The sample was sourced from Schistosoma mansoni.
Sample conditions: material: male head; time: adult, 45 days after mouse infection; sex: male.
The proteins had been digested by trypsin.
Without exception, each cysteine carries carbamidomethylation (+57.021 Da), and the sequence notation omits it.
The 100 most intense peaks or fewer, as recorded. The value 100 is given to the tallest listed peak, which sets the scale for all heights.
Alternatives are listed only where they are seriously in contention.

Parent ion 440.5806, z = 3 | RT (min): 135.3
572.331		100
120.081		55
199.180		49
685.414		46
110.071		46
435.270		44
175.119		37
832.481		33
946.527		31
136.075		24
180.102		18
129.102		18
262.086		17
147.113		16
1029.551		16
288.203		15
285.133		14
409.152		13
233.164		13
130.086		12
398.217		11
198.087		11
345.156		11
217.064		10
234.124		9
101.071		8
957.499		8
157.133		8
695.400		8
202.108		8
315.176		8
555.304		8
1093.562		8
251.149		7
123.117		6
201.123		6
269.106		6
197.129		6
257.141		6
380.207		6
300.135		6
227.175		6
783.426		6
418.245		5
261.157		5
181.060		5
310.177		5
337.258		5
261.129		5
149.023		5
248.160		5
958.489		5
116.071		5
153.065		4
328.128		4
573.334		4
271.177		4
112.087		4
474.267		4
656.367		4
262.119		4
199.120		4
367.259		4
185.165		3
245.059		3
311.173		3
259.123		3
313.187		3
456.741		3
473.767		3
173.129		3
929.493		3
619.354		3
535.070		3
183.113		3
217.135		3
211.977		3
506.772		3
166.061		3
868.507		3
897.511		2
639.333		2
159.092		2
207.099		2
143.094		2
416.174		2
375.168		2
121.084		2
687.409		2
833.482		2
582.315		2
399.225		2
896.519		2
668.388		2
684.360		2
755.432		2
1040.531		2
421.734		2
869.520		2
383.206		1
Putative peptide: LIM(ox)NFLHFLR
Est. probability: 99%
Calculated mass: 1318.7220 Da
Explained intensity: 63%
Cleavages seen: 8 of 9
Observed mass: 1318.720 Da
Peak identities:
* 175.12 = y1
* 288.20 = y2
* 435.27 = y3
* 572.33 = y4
* 685.41 = y5
* 832.48 = y6
* 946.53 = y7
* 473.77 = y7++
* 1093.56 = y8
* 227.18 = b2
* 271.18 = y2-NH3
* 418.25 = y3-NH3
* 555.30 = y4-NH3
* 668.39 = y5-NH3
* 929.49 = y7-NH3
* 199.18 = a2
* 233.16 = int. FL-CO
* 234.12 = int. NF-CO
* 251.15 = int. LH
* 257.14 = int. HF-CO
* 261.16 = int. FL
* 262.09 = int. M(ox)N
* 262.12 = int. NF
* 285.13 = int. HF
* 375.17 = int. IM(ox)N
* 398.22 = int. FLH
* 409.15 = int. M(ox)NF
* 110.07 = H immonium
* 112.09 = R-NH3 immonium
* 120.08 = F immonium
* 121.08 = F immonium iso1
* 573.33 = y4 iso1
* 833.48 = y6 iso1